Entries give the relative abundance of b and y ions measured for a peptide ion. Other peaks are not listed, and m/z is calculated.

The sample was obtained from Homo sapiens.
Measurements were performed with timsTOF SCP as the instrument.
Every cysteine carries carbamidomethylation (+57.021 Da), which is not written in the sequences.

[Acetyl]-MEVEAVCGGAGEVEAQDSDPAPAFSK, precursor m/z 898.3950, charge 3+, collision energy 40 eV
402.169:999 "b3"
359.200:915 "y7²⁺"
701.317:784 "b6"
549.303:676 "y5"
996.934:630 "y20²⁺"
602.249:622 "b5"
1034.479:607 "y10"
303.101:353 "b2"
717.393:323 "y7"

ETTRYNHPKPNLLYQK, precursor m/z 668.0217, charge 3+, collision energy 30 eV
564.283:999 "b9²⁺"
875.499:969 "y7"
438.235:868 "y3"
902.411:555 "b7"
778.446:484 "y6"
550.827:272 "y9²⁺"
669.831:101 "b11²⁺"

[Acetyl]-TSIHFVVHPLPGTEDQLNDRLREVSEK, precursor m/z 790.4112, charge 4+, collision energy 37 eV
587.324:999 "b10²⁺"
826.446:986 "b7"
530.782:946 "b9²⁺"
993.498:880 "y17²⁺"
664.362:841 "b12²⁺"
1072.026:683 "b19²⁺"
628.309:664 "b5"
779.407:624 "b14²⁺"
344.182:611 "b3"
363.187:526 "y3"
727.377:486 "b6"
591.298:453 "y5"
679.873:408 "y11²⁺"
481.241:375 "b4"
1098.566:368 "y19²⁺"
482.256:342 "b8²⁺"
963.505:335 "b8"
623.331:79 "y10²⁺"

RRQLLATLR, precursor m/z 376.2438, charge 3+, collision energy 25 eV
277.680:999 "b4²⁺"
221.138:856 "b3²⁺"
334.222:810 "b5²⁺"
485.811:751 "y8²⁺"
369.740:718 "b6²⁺"
389.251:699 "y3"
573.372:699 "y5"
460.288:588 "y4"
814.515:555 "y7"
313.210:372 "b2"
839.521:327 "b7"
686.456:268 "y6"
441.268:144 "b3"